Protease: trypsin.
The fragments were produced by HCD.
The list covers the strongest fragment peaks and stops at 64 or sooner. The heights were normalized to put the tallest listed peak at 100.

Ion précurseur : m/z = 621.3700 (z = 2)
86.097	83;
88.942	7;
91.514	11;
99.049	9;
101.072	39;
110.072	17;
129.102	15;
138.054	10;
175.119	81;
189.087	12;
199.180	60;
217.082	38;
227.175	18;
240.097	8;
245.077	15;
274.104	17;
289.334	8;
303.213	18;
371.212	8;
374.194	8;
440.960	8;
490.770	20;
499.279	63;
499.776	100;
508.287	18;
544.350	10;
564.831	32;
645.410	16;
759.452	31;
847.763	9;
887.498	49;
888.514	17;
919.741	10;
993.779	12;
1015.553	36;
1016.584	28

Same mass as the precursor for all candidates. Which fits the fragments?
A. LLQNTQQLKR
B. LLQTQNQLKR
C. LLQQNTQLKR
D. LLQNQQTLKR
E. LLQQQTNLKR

It's C: LLQQNTQLKR.

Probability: 99%
Peak identities: y8-NH3 2+ at 499.776 | imm(L/I) at 86.097 | y1 at 175.119 | y8-H2O 2+ at 499.279 | a2 at 199.180 | y7 at 887.498 | imm(Q) at 101.072 | y8 at 1015.553 | y9 2+ at 564.831 | y6 at 759.452 | y2 at 303.213 | y8 2+ at 508.287 | b2 at 227.175 | y5 at 645.410 | y4 at 544.350